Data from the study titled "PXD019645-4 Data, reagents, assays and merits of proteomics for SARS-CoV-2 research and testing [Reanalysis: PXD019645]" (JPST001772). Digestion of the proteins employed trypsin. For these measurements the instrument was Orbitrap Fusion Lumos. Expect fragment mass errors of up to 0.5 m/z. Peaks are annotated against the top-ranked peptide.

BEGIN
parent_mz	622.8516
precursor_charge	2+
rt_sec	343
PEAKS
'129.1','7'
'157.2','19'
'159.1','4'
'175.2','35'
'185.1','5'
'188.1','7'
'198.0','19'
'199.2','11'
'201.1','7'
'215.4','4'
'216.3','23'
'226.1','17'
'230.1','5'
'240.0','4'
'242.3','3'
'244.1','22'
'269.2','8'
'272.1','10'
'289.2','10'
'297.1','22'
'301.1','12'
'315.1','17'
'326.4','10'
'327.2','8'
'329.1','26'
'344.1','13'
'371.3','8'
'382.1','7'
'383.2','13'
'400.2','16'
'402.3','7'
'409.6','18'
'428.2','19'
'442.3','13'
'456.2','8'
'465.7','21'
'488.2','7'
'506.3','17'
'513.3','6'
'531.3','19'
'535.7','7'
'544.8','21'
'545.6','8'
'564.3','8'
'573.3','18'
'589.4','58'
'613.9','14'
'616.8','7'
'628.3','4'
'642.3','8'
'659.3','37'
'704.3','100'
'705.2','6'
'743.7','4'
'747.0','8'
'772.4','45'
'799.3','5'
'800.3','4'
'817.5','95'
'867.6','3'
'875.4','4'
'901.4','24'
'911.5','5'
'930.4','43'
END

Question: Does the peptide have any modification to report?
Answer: Nope.

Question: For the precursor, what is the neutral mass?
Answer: Multiplying (m/z − 1.00728) by 2 gives a neutral mass of 1243.689 Da.

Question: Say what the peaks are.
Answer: a2 (129.1), b2 (157.2), y1 (175.2), a3 (216.3), b3-H2O (226.1), b3 (244.1), b4-H2O (297.1), b4 (315.1), a5 or y3-NH3 (400.2), y7++ (409.6), b5 (428.2), y8++ (465.7), y4 (488.2), a6 (513.3), y10++ (544.8), y11++ (573.3), y5 (589.4), prec-H2O++ (613.9), y6 (704.3), y6 M+1 (705.2), y7-H2O (799.3), y7 (817.5), y8 (930.4)

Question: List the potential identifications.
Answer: VGSALLDTANKR, probability 0.99

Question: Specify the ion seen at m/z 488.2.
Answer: Ion: y4. m/z: 488.2. Corresponds to the last 4 residues (ANKR), charge 1+.

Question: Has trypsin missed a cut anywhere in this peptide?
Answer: 1 (after K11).

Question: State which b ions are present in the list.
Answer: b2, b3, b4 and b5.